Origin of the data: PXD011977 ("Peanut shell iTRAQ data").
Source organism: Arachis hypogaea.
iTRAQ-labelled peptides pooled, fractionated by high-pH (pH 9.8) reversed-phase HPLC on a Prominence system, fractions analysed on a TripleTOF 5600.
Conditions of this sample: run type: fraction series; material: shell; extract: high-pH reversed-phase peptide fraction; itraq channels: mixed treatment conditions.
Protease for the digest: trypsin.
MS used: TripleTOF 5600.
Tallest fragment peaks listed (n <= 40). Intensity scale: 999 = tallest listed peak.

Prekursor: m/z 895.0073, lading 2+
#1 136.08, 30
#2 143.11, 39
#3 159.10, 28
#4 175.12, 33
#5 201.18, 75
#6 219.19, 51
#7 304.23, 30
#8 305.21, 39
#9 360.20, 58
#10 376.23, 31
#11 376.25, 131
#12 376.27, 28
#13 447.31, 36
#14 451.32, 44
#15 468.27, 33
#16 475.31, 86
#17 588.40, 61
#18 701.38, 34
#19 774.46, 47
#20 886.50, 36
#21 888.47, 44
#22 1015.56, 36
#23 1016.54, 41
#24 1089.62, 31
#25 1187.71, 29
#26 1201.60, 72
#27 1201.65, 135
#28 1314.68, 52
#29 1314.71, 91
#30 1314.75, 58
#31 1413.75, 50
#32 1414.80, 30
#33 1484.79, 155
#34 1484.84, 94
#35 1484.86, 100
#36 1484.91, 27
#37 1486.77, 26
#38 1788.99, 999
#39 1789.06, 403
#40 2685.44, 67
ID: [iTRAQ8plex]-AVLGEGASVVLEGQR (confidence 0.99)
Modified residues: an iTRAQ 8-plex tag on the N-terminus
Theoretical neutral mass: 1788.0048 Da
Error: -2.7 ppm
Explained intensity: 53%
Backbone bonds with an ion: 8 of 14
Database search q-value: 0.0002
Residues whose order the peaks leave open: G4-E5, G6-V9, L11-E12, G13-Q14
Fragment annotation:
precursor 1788.99
b1 376.25
y13 1314.71
b2 475.31
y12 1201.60
b3 588.40
y3 360.20
y14 1413.75
b5 774.46
intact tag 305.21
a2 447.31
y10 1015.56
precursor-NH3++ 886.50
y6 701.38
y1 175.12
b10 1187.71